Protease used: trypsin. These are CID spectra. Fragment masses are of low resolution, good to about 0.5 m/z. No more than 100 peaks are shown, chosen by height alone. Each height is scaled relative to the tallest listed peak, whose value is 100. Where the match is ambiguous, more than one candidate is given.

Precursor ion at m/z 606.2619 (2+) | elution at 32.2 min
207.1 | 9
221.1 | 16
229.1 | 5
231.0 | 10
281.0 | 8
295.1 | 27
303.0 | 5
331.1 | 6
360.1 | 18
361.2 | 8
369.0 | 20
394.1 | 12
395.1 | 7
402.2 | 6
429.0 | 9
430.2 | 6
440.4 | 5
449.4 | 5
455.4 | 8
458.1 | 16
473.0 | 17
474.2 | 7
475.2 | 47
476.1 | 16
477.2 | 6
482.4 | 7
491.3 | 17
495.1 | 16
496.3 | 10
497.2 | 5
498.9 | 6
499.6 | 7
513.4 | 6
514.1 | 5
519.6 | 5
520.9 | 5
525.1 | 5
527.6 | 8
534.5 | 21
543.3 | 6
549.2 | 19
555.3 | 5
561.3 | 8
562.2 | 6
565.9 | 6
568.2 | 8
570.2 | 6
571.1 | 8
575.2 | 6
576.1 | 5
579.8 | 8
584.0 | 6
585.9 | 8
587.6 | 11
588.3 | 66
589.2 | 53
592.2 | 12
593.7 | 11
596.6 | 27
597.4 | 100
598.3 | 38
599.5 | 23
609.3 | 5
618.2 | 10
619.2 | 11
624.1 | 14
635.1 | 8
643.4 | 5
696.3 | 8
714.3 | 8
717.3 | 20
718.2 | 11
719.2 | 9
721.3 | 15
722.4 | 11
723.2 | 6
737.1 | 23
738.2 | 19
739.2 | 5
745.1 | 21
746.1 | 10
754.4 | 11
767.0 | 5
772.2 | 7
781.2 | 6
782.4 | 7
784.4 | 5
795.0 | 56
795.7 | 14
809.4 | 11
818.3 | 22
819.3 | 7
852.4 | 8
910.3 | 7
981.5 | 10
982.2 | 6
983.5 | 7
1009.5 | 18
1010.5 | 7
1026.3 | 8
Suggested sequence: DDYTEIDANR
P(correct): 0.99
Lower-ranked matches: none found
Molecular formula: C49H74N14O22
Error: -0.8 ppm
Matched intensity: 34%
Cleavages seen: 6 of 9
Precursor neutral mass: 1210.509 Da
Fragment assignments:
* 231.0 = b2+
* 360.1 = y3+
* 394.1 = b3+
* 458.1 = y4-NH3+
* 475.2 = y4+
* 476.1 = y4+ 13C
* 491.3 = y8++
* 495.1 = b4+
* 570.2 = y5-H2O+
* 588.3 = y5+
* 597.4 = prec-H2O++
* 624.1 = b5+
* 717.3 = y6+
* 718.2 = y6+ 13C
* 737.1 = b6+
* 818.3 = y7+
* 819.3 = y7+ 13C
* 852.4 = b7+
* 981.5 = y8+